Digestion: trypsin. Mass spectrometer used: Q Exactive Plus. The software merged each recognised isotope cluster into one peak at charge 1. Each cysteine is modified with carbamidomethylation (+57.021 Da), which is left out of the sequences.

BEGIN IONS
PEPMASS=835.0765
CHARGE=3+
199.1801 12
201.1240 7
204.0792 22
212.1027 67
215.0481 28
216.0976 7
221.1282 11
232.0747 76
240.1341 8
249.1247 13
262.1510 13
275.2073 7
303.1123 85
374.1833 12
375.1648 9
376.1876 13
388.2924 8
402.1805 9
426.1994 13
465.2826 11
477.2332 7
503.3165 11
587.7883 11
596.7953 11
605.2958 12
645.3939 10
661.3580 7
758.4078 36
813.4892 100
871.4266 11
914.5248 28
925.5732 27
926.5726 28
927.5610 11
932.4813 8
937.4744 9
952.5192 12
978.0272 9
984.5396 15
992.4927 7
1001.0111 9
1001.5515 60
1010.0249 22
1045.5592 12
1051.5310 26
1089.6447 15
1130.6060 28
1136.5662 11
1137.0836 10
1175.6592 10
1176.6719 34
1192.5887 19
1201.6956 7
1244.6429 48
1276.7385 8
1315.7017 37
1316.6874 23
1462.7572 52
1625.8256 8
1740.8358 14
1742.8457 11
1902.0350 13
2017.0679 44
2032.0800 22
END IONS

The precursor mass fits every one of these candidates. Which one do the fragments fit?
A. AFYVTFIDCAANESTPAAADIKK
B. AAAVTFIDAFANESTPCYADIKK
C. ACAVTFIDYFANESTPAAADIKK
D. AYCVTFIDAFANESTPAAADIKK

Choice C, ACAVTFIDYFANESTPAAADIKK. Matched b and y fragment ions: 10 for A, 4 for B, 19 for C and 11 for D.

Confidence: 0.95
Competing matches: ACAVTFIDYFANESTPAAADLKK [0.05]
Peak annotations (first sequence): 201.1240 (int. VT) | 204.0792 (a(2)) | 221.1282 (int. TF-CO) | 232.0747 (b(2)) | 240.1341 (int. PAA) | 249.1247 (int. TF) | 275.2073 (y(2)) | 303.1123 (b(3)) | 374.1833 (a(4)) | 376.1876 (int. FID) | 388.2924 (y(3)) | 402.1805 (b(4)) | 426.1994 (int. PAAAD) | 477.2332 (int. TFID) | 503.3165 (y(4)) | 645.3939 (y(6)) | 813.4892 (y(8)) | 914.5248 (y(9)) | 984.5396 (y(10)-NH3) | 992.4927 (y(18)-NH3^2+) | 1001.0111 (y(18)^2+) | 1001.5515 (y(10)) | 1051.5310 (y(19)^2+) | 1130.6060 (y(11)) | 1136.5662 (y(21)^2+) | 1244.6429 (y(12)) | 1315.7017 (y(13)) | 1462.7572 (y(14)) | 1625.8256 (y(15)) | 1740.8358 (y(16))